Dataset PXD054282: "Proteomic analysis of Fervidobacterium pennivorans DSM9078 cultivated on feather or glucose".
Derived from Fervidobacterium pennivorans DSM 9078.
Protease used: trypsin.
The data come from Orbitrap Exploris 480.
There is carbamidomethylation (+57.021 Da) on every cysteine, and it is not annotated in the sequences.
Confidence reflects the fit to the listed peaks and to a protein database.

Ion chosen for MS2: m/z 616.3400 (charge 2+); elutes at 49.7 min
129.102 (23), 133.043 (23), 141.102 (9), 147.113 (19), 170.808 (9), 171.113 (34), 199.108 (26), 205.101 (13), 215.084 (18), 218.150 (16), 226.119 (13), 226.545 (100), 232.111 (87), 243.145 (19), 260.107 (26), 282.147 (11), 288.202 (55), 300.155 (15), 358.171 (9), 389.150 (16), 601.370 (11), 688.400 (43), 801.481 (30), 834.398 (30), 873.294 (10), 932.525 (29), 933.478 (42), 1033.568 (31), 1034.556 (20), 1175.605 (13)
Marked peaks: y1-H2O+ = 129.102 | y1+ = 147.113 | a2+ = 171.113 | b2+ = 199.108 | y2+ = 218.150 | b3-H2O+ = 282.147 | b3+ = 300.155 | int SGNV = 358.171 | y6+ = 601.370 | y7+ = 688.400 | y8+ = 801.481 | y9+ = 932.525 | y10+ = 1033.568
Potential peptides:
* TPTMLSGNVIAK, probability 99%
Mods: none
Molecular formula: C53H94N14O17S
Precursor error: +1.0 ppm
Bond coverage: 7 of 11
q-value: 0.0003
Source protein: Glycoside hydrolase family 13 (Ferpe_1722, H9UE35)
Residues: 428-439
Observed mass: 1230.665 Da